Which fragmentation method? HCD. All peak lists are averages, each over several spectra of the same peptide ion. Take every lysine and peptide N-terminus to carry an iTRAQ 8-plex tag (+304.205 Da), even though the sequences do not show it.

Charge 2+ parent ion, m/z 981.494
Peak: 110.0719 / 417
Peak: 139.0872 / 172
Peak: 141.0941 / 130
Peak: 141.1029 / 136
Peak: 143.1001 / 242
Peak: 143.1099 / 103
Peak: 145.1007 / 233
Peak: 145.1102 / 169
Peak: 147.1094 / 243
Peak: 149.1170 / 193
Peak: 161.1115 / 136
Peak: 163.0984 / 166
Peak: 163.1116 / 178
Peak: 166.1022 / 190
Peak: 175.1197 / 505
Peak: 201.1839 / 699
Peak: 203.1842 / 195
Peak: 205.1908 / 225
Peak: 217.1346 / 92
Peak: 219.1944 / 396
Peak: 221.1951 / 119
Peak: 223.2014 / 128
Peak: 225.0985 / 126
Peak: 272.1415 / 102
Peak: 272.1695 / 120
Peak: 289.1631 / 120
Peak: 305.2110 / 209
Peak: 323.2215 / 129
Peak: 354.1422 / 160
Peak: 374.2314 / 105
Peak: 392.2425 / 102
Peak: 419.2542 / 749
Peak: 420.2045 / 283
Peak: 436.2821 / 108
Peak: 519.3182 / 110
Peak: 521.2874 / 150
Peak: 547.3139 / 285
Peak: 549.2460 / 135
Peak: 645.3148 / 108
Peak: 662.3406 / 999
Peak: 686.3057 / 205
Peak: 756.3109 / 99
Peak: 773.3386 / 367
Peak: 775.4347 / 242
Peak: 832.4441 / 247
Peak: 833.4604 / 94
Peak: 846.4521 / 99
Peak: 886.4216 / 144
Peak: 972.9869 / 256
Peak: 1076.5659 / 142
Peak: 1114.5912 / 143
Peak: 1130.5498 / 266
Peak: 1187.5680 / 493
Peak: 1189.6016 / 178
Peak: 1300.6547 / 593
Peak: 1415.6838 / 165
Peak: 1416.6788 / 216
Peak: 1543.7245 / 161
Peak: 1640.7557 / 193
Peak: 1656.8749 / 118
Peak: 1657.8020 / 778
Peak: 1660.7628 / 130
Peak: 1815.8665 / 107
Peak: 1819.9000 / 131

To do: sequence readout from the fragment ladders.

The precursor at m/z 981.494, charge 2+, has a neutral mass of 1960.973 Da.

y ladder, read from the C-terminal end, beginning with water plus a proton (19.018):
y1 175.1197: +156.1019 = R
y2 289.1631: +114.0434 = N
y3 420.2045: +131.0414 = M
y4 549.2460: +129.0415 = E
y5 686.3057: +137.0597 = H
y6 773.3386: +87.0329 = S
y7 886.4216: +113.0830 = L/I
y9 1130.5498: +244.1282 = perhaps F + P, or L/I + M (order unknown)
y10 1187.5680: +57.0182 = G
y11 1300.6547: +113.0867 = L/I
y12 1415.6838: +115.0291 = D
y13 1543.7245: +128.0407 = Q
Going from the last y ion to the whole peptide (MH+): 418.26 = N with the terminal +304.21

Stepping through the b ions from the N-terminus, beginning from a proton (1.007):
b1 419.2542: +418.2469 = N with the terminal +304.21
b2 547.3139: +128.0597 = Q
b3 662.3406: +115.0267 = D
b4 775.4347: +113.0941 = L/I
b5 832.4441: +57.0094 = G
b7 1076.5659: +244.1218 = perhaps F + P, or L/I + M (order unknown)

Partial sequence: NQDLG[244.1218 Da]LSHEMNR. Leu and Ile weigh the same, so both are written L.

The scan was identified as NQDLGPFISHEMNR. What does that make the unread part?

PF weighs 244.121, for the gap of 244.1218.
Peptide mass: 1960.973 Da (calculated).

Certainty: confident
Annotated peaks:
110.0719  immonium H
175.1197  y1
225.0985  internal SH
272.1415  y2-17
289.1631  y2
305.2110  intact tag
354.1422  internal SHE
419.2542  b1
420.2045  y3
519.3182  a2
547.3139  b2
549.2460  y4
645.3148  b3-17
662.3406  b3
686.3057  y5
756.3109  y6-17
773.3386  y6
775.4347  b4
832.4441  b5
833.4604  b5 13C
886.4216  y7
972.9869  precursor-17^2
1076.5659  b7
1130.5498  y9
1187.5680  y10
1300.6547  y11
1415.6838  y12
1416.6788  y12 13C
1543.7245  y13